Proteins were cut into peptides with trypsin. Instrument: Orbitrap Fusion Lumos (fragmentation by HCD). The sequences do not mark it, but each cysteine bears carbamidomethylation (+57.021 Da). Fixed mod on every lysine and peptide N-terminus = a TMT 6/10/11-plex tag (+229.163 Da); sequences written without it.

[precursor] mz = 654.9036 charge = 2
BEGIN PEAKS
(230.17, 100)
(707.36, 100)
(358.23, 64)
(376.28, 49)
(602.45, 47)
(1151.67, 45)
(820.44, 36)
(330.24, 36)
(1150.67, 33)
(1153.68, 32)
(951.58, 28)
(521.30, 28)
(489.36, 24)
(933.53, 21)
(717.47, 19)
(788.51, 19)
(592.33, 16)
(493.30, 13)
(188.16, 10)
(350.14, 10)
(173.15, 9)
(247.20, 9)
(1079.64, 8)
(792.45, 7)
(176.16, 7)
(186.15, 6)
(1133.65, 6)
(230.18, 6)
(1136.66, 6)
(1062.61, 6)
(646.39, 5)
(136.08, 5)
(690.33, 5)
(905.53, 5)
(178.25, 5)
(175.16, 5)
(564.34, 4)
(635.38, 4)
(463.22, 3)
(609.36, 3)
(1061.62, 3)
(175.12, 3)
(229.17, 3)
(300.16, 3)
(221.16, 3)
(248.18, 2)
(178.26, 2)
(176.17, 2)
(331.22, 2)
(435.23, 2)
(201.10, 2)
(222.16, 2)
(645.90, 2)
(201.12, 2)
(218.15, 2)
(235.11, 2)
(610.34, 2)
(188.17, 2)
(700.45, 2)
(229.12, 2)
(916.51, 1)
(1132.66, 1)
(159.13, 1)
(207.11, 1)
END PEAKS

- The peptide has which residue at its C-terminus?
  K = lysine.

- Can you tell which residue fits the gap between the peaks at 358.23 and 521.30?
  A gap of 163.07 fits tyrosine (Y), residue mass 163.06.

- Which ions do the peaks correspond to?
  * 376.28 = y1 +K
* 489.36 = y2 +L
* 602.45 = y3 +L
* 717.47 = y4 +D
* 788.51 = y5 +A
* 951.58 = y6 +Y
* 358.23 = b1 +Q
* 521.30 = b2 +Y
* 592.33 = b3 +A
* 707.36 = b4 +D
* 820.44 = b5 +L
* 933.53 = b6 +L
* 700.45 = y4-17
* 690.33 = b4-17
* 916.51 = b6-17
* 330.24 = a1
* 493.30 = a2
* 564.34 = a3
* 792.45 = a5
* 905.53 = a6
* 645.90 = precursor-18^2+
* 646.39 = precursor-17^2+
* 201.12 = int DL-28
* 207.11 = int YA-28
* 229.12 = int DL
* 235.11 = int YA
* 300.16 = int ADL
* 350.14 = int YAD
* 463.22 = int YADL
* 136.08 = Imm-Y
* 230.17 = cleaved tag

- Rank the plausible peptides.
  1. QYADLLK (near certain)

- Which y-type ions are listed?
  y1, y2, y3, y4, y5 and y6.